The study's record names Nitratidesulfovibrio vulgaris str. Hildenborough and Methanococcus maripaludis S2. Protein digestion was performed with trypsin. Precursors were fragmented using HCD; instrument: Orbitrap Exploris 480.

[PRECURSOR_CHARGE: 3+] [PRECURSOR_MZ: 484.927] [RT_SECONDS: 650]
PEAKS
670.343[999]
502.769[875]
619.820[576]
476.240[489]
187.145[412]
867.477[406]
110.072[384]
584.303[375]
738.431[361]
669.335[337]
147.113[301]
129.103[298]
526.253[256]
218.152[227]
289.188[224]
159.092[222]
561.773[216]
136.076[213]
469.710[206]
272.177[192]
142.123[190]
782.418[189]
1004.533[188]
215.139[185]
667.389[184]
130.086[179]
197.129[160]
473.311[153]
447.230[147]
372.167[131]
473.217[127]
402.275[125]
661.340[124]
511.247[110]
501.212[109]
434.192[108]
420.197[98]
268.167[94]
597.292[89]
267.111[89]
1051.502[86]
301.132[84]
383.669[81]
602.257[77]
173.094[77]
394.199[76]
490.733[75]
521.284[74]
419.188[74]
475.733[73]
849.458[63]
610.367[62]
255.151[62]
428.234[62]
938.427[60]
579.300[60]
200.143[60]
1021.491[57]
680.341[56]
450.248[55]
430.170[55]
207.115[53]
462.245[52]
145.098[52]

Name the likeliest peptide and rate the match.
{"ITAYHEAGHALAAK": 0.99}

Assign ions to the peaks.
110.072,immonium H
129.103,y1-H2O
130.086,y1-NH3
136.076,immonium Y
145.098,y3^2+
147.113,y1
173.094,TA internal
187.145,a2
197.129,b2-H2O
215.139,b2
218.152,y2
267.111,HE internal
268.167,b3-H2O
289.188,y3
301.132,YH internal
372.167,AYH internal
402.275,y4
447.230,y13^3+
473.217,TAYH internal
473.311,y5
490.733,b9^2+
501.212,AYHE internal
502.769,y10^2+
526.253,b10^2+
584.303,y11^2+
610.367,y6
619.820,y12^2+
661.340,y13-H2O^2+
667.389,y7
670.343,y13^2+
738.431,y8
849.458,y9-H2O
867.477,y9
1004.533,y10
1051.502,b10